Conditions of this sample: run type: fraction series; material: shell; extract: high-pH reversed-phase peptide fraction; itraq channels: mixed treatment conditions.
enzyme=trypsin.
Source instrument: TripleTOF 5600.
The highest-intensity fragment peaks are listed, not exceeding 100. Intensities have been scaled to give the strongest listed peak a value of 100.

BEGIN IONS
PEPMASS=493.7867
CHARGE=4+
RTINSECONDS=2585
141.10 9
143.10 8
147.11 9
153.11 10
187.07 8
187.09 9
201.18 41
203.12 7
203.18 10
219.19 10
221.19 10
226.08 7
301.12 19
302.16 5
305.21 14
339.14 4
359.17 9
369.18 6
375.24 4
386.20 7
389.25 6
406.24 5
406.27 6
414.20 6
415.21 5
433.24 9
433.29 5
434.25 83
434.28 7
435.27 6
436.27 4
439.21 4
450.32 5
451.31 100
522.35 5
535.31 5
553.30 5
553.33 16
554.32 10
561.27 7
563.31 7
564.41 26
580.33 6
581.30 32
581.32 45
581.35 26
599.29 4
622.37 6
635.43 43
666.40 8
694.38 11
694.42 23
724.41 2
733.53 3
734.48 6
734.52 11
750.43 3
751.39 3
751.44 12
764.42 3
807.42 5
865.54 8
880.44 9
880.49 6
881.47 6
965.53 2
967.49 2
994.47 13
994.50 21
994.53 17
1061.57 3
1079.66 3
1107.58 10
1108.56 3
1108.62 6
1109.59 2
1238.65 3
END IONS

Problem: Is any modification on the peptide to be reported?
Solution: Yes, an iTRAQ 8-plex tag on the N-terminus and an iTRAQ 8-plex tag on K12.

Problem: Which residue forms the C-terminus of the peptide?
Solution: Lysine (K).

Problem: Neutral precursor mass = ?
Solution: 1971.118 Da, from (m/z − 1.00728) × 4.

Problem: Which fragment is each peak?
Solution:
* 451.31 = y1 +K(+304.21)
* 564.41 = y2 +I
* 635.43 = y3 +A
* 734.52 = y4 +V
* 865.54 = y5 +M
* 433.29 = y5^2
* 434.25 = b1 +(+304.21)-E
* 581.32 = b2 +F
* 694.42 = b3 +I
* 751.44 = b4 +G
* 880.49 = b5 +E
* 994.50 = b6 +N
* 1107.58 = b7 +L
* 1238.65 = b8 +M
* 563.31 = b2-H2O
* 406.27 = a1
* 553.33 = a2
* 666.40 = a3
* 301.12 = GEN internal
* 359.17 = NLM internal
* 414.20 = IGEN internal
* 305.21 = cleaved tag

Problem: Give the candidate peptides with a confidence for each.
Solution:
1. (+304.21)-EFIGENLMVAIK(+304.21) (confidence 99%)

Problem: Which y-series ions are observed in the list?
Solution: y1, y2, y3, y4 and y5.